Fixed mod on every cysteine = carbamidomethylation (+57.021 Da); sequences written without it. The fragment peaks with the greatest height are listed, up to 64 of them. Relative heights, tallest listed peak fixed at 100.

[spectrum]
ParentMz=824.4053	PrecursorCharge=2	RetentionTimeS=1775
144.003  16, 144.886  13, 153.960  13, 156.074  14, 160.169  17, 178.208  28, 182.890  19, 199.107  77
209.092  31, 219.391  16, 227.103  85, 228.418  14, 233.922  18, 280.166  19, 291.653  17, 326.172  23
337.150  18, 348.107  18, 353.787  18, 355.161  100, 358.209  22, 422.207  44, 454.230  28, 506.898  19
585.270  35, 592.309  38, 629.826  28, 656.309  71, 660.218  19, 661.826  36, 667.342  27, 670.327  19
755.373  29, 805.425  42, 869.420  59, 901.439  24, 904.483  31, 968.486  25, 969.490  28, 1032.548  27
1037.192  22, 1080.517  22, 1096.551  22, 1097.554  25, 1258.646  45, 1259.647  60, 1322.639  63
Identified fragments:
| m/z | ion |
|---|---|
| 199.107 | a2 |
| 209.092 | b2-H2O |
| 227.103 | b2 |
| 326.172 | b3 |
| 337.150 | PEQ-H2O internal |
| 355.161 | PEQ internal |
| 358.209 | y4-CH4SO |
| 422.207 | y4 |
| 454.230 | VPEQ internal |
| 585.270 | y5 |
| 592.309 | y6-CH4SO |
| 629.826 | y12-CH4SO^2 |
| 656.309 | y6 |
| 661.826 | y12^2 |
| 667.342 | PEQVNV internal |
| 755.373 | y7 |
| 805.425 | y8-CH4SO |
| 869.420 | y8 |
| 968.486 | y9 |
| 969.490 | y9 M+1 |
| 1032.548 | y10-CH4SO |
| 1096.551 | y10 |
| 1097.554 | y10 M+1 |
| 1258.646 | y12-CH4SO |
| 1259.647 | y12-CH4SO M+1 |
| 1322.639 | y12 |
Ranked matches: {"EPVPEQVNVAYGAM(+15.99)K": 0.99}
Precursor error: -0.8 ppm | Matched intensity: 73% | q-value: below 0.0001 | Measured neutral mass: 1646.796 Da | Residues whose order the peaks leave open: E1-P2, P4-E5, G12-K15

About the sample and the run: Organism: Flavobacterium johnsoniae UW101. Recorded for this sample: strain: UW101; extract: SDS-PAGE gel bands, trypsin digest. Proteolysis was carried out with trypsin. What were the spectra measured on? Orbitrap Fusion Lumos.